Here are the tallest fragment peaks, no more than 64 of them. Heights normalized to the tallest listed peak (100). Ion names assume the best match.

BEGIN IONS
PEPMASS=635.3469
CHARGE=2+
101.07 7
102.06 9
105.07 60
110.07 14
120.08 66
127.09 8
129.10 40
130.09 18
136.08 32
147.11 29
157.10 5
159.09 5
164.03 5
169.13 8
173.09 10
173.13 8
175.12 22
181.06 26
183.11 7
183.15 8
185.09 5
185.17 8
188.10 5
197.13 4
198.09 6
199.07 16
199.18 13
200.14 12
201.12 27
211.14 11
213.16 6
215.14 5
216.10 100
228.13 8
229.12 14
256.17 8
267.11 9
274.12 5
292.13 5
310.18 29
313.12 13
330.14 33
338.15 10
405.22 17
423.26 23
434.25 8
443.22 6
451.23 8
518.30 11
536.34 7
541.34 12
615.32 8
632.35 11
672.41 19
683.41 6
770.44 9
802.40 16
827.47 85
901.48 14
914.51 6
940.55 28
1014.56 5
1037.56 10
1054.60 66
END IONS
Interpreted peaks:
147.11	y1+ +K
310.18	y2+ +Y
423.26	y3+ +L
536.34	y4+ +I
683.41	y5+ +F
770.44	y6+ +S
827.47	y7+ +G
940.55	y8+ +L
1054.60	y9+ +N
216.10	b2+ +SQ
330.14	b3+ +N
443.22	b4+ +L
129.10	y1-H2O+
130.09	y1-NH3+
1037.56	y9-NH3+
198.09	b2-H2O+
199.07	b2-NH3+
313.12	b3-NH3+
188.10	a2+
200.14	internal NL-CO
228.13	internal NL
274.12	internal GSF-H2O
292.13	internal GSF
405.22	internal LGSF
101.07	immonium Q
120.08	immonium F
136.08	immonium Y
Possible identities:
- SQNLGSFILYK (99%)
Mods: none
Elemental formula: C59H92N14O17
Precursor mass error: +2.2 ppm
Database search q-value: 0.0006
Measured neutral mass: 1268.679 Da
Stretches of unproven order: S1-Q2

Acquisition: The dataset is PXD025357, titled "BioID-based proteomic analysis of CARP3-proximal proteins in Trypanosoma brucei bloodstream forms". The sample originates from Trypanosoma brucei. Conditions of this sample: material: cells; time: bloodstream form. The digesting enzyme was trypsin. Measurements were performed with Q Exactive as the instrument. Note that fragments of known charge are reported as if singly charged.